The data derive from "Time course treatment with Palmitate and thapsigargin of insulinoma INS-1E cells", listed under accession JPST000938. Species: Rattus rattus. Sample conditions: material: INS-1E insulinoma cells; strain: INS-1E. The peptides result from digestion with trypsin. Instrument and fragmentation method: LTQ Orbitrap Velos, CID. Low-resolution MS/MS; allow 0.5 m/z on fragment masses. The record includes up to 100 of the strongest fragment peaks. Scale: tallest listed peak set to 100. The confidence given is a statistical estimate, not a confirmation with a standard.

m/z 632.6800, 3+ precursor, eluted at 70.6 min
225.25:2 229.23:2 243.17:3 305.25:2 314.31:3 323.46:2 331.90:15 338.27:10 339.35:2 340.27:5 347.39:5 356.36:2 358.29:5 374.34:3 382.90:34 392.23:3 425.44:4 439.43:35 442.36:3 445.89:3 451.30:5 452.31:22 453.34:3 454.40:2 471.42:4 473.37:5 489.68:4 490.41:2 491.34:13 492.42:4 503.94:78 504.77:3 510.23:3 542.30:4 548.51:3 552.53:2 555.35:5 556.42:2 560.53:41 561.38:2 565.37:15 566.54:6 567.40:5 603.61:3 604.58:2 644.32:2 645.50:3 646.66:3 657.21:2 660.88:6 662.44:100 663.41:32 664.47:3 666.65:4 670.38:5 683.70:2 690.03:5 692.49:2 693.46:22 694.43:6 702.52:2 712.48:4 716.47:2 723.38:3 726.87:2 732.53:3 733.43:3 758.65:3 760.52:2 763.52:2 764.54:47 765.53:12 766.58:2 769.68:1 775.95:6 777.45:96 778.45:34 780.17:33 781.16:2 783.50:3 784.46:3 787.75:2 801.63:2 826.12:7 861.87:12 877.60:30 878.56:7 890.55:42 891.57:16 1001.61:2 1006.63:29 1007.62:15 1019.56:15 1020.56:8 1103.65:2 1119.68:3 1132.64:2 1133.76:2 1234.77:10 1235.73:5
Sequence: (+304.21)-M(+15.99)IQALELDPNLYR, 99%
Precursor error: +2.8 ppm
Explained intensity: 79%
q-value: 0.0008
Precursor neutral mass: 1895.018 Da
Stretches of unproven order: I2-Q3, P9-N10
Assigned peaks: 338.27 y2 +YR, 451.30 y3 +L, 662.44 y5 +PN, 331.90 y5 2+, 777.45 y6 +D, 890.55 y7 +L, 445.89 y7 2+, 1019.56 y8 +E, 1132.64 y9 +L, 452.31 b1 +(+304.21)-M(+15.99), 693.46 b3 +IQ, 764.54 b4 +A, 382.90 b4 2+, 877.60 b5 +L, 439.43 b5 2+, 1006.63 b6 +E, 503.94 b6 2+, 1119.68 b7 +L, 560.53 b7 2+, 1234.77 b8 +D, 780.17 b11 2+ +PNL, 861.87 b12 2+ +Y, 565.37 y4 or b2, 453.34 b1 13C, 663.41 y5 13C, 694.43 b3 13C, 765.53 b4 13C, 778.45 y6 13C, 878.56 b5 13C, 891.57 y7 13C, 1007.62 b6 13C, 1020.56 y8 13C, 1235.73 b8 13C